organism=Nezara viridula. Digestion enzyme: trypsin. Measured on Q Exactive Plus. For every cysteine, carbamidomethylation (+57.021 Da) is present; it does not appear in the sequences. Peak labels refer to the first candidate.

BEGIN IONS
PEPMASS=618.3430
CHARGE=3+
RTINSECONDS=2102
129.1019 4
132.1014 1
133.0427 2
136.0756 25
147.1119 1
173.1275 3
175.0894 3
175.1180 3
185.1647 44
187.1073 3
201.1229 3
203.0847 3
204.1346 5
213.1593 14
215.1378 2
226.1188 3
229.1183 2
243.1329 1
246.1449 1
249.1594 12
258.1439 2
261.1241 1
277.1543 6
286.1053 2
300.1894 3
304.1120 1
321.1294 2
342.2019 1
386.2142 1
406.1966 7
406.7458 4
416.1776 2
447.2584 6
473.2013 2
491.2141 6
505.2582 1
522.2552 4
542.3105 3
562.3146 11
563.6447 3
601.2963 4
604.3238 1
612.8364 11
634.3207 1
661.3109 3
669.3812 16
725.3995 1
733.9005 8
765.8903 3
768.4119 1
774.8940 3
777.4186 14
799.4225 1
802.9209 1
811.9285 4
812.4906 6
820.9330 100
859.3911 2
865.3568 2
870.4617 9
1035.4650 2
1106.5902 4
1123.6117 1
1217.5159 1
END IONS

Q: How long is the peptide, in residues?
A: The peptide is 16 residues long.

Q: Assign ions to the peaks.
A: y14²⁺ at 820.9330 | a2 at 185.1647 | y11²⁺ at 669.3812 | b2 at 213.1593 | y13²⁺ at 777.4186 | y9²⁺ at 562.3146 | y10²⁺ at 612.8364 | y15²⁺ at 870.4617 | y12²⁺ at 733.9005 | y14-H2O²⁺ at 811.9285 | y9-NH3 at 1106.5902 | y4 at 542.3105 | b3 at 300.1894 | int VS at 187.1073 | y1 at 175.1180 | int SSE-H2O at 286.1053 | int LT at 215.1378 | int SSE at 304.1120 | b13-H2O²⁺ at 725.3995 | y9 at 1123.6117 | int EL at 243.1329 | y3 at 386.2142 | y10-NH3²⁺ at 604.3238 | y13-H2O²⁺ at 768.4119

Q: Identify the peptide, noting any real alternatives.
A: LVSSELTPLELERPNR
Probability correct: 99%
Alternatives: none close